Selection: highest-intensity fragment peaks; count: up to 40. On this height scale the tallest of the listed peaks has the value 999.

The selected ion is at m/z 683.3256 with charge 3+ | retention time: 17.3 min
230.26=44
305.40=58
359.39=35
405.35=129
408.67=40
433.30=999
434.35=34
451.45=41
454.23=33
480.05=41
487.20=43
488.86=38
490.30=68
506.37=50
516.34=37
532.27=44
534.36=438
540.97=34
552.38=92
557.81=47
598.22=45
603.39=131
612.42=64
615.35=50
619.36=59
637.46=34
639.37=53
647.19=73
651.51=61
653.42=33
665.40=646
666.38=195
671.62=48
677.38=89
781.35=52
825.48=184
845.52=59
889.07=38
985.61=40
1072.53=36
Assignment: [+304.2071]-GHTESC[+57.0215]SC[+57.0215]PLQQSPR
ID confidence: 99%
Molecular formula: C76[13C]7H135N25[15N]2O29S2 | Calculated mass: 2046.9536 Da | Backbone bonds with an ion: 8 of 14 | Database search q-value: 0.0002 | Observed mass: 2046.955 Da
Identified fragments:
825.48	y7
603.39	b8-H2O 2+
677.38	parent-H2O 3+
612.42	b8 2+
845.52	b12 2+
781.35	b11 2+
615.35	y5
598.22	y5-NH3
532.27	b7 2+
487.20	y4
985.61	y8
408.67	b5 2+
889.07	b13 2+
488.86	b6 2+
1072.53	y9
359.39	y3

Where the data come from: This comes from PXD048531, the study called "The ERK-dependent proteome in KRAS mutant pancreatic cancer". The biological material was derived from Homo sapiens. The study maps ERK-dependent protein and phosphosite changes in KRAS mutant pancreatic cancer cell lines treated with the selective ERK1/2 inhibitor SCH772984 or DMSO for 1 and 24 h. Each cell line forms one TMTpro 16-plex set (quadruplicates per condition and time), fractionated by high-pH reversed phase and analysed for global proteome and Fe-NTA/TiO2-enriched phosphoproteome. The sample: material: cultured cells; health: pancreatic ductal adenocarcinoma (KRAS mutant); extract: total peptides (global proteome); multiplexed conditions: SCH772984 1 uM vs vehicle (DMSO), 1 h and 24 h; fraction: 8. Cleaved with trypsin. MS2 spectra: CID, acquired on Orbitrap Fusion Lumos. MS2 resolution: low (0.5 m/z tolerance).